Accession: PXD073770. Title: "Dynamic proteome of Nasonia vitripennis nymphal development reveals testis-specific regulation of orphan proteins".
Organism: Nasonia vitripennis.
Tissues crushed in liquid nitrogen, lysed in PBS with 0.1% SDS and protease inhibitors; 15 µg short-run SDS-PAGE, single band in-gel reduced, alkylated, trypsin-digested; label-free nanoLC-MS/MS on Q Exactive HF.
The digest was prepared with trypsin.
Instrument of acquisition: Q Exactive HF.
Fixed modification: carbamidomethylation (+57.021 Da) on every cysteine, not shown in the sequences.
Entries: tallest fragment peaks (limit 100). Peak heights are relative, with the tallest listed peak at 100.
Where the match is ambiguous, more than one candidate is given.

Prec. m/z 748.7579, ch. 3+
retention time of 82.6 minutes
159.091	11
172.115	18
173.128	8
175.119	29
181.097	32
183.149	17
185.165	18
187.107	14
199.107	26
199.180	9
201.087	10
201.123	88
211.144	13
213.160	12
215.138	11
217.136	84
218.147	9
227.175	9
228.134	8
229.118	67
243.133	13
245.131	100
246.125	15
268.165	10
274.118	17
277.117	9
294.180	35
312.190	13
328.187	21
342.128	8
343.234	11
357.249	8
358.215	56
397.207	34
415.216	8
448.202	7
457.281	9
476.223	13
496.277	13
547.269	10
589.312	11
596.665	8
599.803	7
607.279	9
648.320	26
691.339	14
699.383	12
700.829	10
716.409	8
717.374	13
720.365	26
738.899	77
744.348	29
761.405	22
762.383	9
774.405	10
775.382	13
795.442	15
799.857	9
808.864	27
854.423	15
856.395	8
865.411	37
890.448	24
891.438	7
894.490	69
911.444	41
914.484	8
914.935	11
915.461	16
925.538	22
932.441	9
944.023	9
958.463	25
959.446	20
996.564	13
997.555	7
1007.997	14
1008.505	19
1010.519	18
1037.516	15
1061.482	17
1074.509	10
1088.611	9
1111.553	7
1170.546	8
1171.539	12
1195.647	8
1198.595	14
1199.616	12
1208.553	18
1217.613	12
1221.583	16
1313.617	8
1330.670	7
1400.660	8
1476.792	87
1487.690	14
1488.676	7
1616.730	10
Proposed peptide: MIIVPTIPYQESELKEILK
Reliability: probable
Backbone bonds with an ion: 6 of 18
Source protein: RuvB-like helicase (100122898, A0A7M7H228)
Residues: 358-376
Neutral mass: 2243.252 Da
Annotated peaks: a2 at 217.136 | b2 at 245.131 | internal PTI-H2O at 294.180 | internal PTI at 312.190 | b3 at 358.215 | b4 at 457.281 | y12++ at 738.899 | y13++ at 795.442 | y15++ at 894.490 | y16++ at 944.023 | y9 at 1088.611 | y12 at 1476.792